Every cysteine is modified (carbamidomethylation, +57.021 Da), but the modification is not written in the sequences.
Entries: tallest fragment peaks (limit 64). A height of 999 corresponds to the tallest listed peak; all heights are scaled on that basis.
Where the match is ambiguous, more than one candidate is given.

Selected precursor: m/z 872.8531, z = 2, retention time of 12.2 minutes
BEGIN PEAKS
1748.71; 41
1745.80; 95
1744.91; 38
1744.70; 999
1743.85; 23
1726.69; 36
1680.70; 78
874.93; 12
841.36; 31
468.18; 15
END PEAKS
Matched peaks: {"468.18": "b5", "1744.70": "precursor"}
Peptide call: HSDGAYLECQDM[Oxidation]FR
ID confidence: 0.60

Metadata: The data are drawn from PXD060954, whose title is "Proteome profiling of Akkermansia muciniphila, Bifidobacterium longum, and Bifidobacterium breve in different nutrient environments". Biological source: Akkermansia muciniphila ATCC BAA-835. Conditions of this sample: strain: ATCC BAA-835; treatment: monoculture; medium: BHI base medium; material: cell pellet; time: 24 h. Protein cleavage by trypsin. Run on timsTOF Pro.